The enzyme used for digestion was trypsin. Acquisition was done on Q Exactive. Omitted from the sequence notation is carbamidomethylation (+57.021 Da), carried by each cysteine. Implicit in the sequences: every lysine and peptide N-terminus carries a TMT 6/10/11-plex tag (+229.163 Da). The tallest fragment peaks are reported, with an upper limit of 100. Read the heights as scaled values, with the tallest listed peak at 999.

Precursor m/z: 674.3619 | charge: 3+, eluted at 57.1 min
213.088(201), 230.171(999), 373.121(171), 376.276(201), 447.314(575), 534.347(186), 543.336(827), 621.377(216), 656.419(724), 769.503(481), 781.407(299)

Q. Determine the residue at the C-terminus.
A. K, that is, lysine.

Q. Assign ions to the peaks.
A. 376.276 is y1; 447.314 is y2; 534.347 is y3; 621.377 is y4; 781.407 is y5; 543.336 is b3; 656.419 is b4; 769.503 is b5; 213.088 is internal PD; 373.121 is internal PDC; 230.171 is whole tag

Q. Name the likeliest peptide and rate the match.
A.
  ALEILPDCVCSSAK | 99%

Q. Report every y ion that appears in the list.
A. y1, y2, y3, y4 and y5.

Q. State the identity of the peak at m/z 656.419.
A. m/z 656.419 is b4: the first 4 residues (ALEI), charge 1+.